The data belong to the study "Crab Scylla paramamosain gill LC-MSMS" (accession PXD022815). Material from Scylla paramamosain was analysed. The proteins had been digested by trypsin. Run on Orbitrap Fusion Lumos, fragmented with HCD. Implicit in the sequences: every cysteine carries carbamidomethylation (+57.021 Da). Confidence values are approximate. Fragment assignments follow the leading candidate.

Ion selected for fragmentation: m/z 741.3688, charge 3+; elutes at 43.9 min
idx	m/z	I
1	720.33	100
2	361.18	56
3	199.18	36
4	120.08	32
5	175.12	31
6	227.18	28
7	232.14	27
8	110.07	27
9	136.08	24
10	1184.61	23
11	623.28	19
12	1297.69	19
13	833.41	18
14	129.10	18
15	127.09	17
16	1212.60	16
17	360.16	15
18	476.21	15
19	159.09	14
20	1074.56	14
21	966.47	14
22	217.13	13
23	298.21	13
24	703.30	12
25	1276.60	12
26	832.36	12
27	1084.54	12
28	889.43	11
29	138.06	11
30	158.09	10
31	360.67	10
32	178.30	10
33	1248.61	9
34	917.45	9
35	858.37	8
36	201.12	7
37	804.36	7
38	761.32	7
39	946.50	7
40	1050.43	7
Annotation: y1 +R = 175.12, y2 +G = 232.14, y3 +E = 361.18, y4 +D = 476.21, y5 +F = 623.28, y6 +P = 720.33, y6 2+ = 360.67, y7 +I = 833.41, y8 +I = 946.50, y10 +GA = 1074.56, y16 2+ = 889.43, b2 +IL = 227.18, b3 +A = 298.21, b12 = 1276.60, y1-NH3 = 158.09, y6-NH3 = 703.30, b10-CH4SO = 1084.54, b12-CH4SO = 1212.60, a2 = 199.18, a12 = 1248.61, int PFD = 360.16, imm F = 120.08, imm Y = 136.08
Suggested sequence: ILAM(+15.99)PYRDGN(+0.98)GAIIPFDEGR [0.90]
Modified residues: oxidation on M4 and deamidation on N10
Molecular formula: C98H152N26O31S
Explained intensity: 71%
Bond coverage: 12 of 19
Precursor neutral mass: 2221.085 Da
Order taken from the database: P5-N10, G11-A12